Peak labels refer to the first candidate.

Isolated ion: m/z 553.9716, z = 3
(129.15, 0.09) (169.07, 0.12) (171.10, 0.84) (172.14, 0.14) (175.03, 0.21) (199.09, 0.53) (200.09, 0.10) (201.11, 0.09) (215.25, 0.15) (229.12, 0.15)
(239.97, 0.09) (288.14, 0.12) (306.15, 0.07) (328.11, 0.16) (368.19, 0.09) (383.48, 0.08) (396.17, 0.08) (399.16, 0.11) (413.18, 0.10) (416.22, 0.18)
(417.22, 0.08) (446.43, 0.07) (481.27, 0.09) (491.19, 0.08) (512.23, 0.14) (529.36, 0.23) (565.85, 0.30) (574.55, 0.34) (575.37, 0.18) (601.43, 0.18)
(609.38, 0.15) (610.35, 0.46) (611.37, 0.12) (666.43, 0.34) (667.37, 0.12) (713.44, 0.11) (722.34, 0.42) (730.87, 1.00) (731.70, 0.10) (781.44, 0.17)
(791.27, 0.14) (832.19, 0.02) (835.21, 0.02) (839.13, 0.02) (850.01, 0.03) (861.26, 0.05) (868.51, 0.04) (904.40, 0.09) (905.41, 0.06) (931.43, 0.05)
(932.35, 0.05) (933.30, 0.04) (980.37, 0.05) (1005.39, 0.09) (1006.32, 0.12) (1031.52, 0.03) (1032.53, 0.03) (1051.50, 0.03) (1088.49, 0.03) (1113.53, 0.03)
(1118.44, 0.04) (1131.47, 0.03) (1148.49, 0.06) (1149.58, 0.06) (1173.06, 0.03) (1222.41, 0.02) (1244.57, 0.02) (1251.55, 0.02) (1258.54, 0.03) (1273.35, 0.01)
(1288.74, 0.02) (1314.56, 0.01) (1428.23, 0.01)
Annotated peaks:
- 171.10: a2
- 175.03: y1
- 199.09: b2
- 288.14: y2
- 328.11: b3
- 399.16: y3-NH3
- 413.18: a4
- 416.22: y3
- 491.19: y8++
- 512.23: b5
- 529.36: y4
- 565.85: y10-H2O++ or b11++
- 574.55: y10++
- 601.43: y11-H2O++
- 609.38: b6
- 610.35: y11++
- 722.34: y13-H2O++
- 781.44: y6
- 980.37: y8
- 1051.50: y9
- 1113.53: b11-H2O
- 1131.47: b11
- 1148.49: y10
- 1149.58: y10 isotope
- 1244.57: b12
Possible sequences: {"VVEIAPAAQLDLQLR + an aluminium ion in place of three protons (+23.958 Da) (site open)": "90%"}
Source protein: Pyruvate carboxylase (pc.L, A0A974D4L2) | Protein positions: 274-288 | Species: Xenopus laevis

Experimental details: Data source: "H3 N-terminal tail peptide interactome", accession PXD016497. Organism(s): Xenopus laevis. Sample conditions: material: egg extract; extract: biotinylated H3.3 N-terminal tail peptide pull-down, streptavidin beads. Proteolysis was carried out with trypsin. MS instrument: Orbitrap Fusion | fragmentation: HCD. Low-resolution MS/MS; allow 0.5 m/z on fragment masses.